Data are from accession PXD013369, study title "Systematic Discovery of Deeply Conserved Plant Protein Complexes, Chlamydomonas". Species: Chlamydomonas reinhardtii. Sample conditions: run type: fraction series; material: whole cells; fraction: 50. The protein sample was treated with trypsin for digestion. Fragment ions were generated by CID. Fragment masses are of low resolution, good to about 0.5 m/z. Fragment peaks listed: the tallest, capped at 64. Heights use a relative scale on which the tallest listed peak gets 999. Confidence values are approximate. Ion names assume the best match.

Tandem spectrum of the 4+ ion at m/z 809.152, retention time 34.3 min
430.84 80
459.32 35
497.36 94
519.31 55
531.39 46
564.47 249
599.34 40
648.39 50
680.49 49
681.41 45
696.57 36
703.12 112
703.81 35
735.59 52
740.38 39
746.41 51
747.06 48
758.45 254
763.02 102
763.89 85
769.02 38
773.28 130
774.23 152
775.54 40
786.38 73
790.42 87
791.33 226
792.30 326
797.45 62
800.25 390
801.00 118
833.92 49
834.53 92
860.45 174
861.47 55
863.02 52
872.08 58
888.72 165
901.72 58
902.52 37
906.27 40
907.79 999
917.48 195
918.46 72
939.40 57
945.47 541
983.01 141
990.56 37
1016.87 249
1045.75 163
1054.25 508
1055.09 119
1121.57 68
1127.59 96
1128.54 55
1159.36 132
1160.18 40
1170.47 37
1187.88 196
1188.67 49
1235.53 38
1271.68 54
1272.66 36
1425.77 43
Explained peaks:
907.79  y27³⁺
945.47  y28³⁺
1054.25  b21²⁺
792.30  b24³⁺
564.47  y11²⁺
1016.87  y30³⁺
791.33  b8
1187.88  b24²⁺
917.48  y9
860.45  y8
888.72  y26³⁺
1045.75  y31³⁺ or b21-NH3²⁺
983.01  y29³⁺
1159.36  b23²⁺
773.28  b23³⁺
1127.59  y11
497.36  b5-NH3
430.84  y8²⁺
918.46  y9 M+1
872.08  b17²⁺
1128.54  y11 M+1
861.47  y8 M+1
519.31  y5
1271.68  b13-NH3
648.39  y6
1272.66  b13-NH3 M+1
459.32  y9²⁺
First choice: VSTLIGYGSPNKADSHDVHGAPLGPDETAATR
Certainty: confident
Theoretical neutral mass: 3232.5749 Da
Backbone bonds with an ion: 12 of 31
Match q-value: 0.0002